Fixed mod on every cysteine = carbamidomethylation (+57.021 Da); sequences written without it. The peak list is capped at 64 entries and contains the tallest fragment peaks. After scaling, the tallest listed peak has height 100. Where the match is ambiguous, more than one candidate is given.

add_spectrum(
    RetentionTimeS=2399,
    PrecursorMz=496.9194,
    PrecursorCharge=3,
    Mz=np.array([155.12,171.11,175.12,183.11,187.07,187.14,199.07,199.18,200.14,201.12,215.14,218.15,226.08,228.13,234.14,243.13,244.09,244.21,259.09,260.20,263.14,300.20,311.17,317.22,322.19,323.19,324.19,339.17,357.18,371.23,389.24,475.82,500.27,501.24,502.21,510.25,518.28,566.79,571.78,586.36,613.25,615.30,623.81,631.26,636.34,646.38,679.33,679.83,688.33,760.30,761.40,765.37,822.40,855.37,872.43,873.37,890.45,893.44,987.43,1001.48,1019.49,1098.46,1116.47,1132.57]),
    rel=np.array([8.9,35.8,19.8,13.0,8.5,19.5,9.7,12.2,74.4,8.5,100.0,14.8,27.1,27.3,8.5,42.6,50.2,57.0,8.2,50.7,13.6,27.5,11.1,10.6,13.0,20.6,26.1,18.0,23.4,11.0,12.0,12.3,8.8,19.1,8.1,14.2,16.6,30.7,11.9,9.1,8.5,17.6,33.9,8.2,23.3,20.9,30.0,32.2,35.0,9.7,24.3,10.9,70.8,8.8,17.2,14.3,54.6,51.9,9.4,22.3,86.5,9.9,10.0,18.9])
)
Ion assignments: 260.20 [y2 +LK]; 389.24 [y3 +E]; 518.28 [y4 +E]; 646.38 [y5 +K]; 761.40 [y6 +D]; 890.45 [y7 +E]; 1019.49 [y8 +E]; 510.25 [y8++]; 1132.57 [y9 +L]; 566.79 [y9++]; 623.81 [y10++ +N]; 688.33 [y11++ +E]; 243.13 [b2 +IE]; 357.18 [b3 +N]; 371.23 [y3-H2O]; 500.27 [y4-H2O]; 872.43 [y7-H2O]; 1001.48 [y8-H2O]; 501.24 [y8-H2O++]; 615.30 [y10-NH3++]; 679.33 [y11-H2O++]; 339.17 [b3-H2O]; 215.14 [a2]; 200.14 [int. NL-CO]; 226.08 [int. EN-H2O]; 228.13 [int. NL]; 244.09 [int. EN]; 259.09 [int. EE]; 502.21 [int. EEDK]; 679.83 [y11-H2O++ M+1]
Peptide matches:
  IENLEEDKEELK, probability 99%
Mods: none | Formula: C63H105N15O26 | Mass error: +0.6 ppm | Matched intensity: 61% | Backbone bonds with an ion: 10 of 11 | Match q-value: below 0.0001 | Organism: Entamoeba histolytica | Observed mass: 1487.736 Da | Stretches of unproven order: L11-K12

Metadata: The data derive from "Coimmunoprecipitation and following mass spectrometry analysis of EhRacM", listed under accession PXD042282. Sample: Entamoeba histolytica HM-1:IMSS. Conditions of this sample: strain: HM-1:IMSS; material: trophozoites; genotype: HA-EhRacM overexpression; treatment: DSP crosslinking; medium: BIS medium; extract: anti-HA co-immunoprecipitation eluate. For digestion, trypsin was used. MS instrument: Orbitrap Fusion Lumos.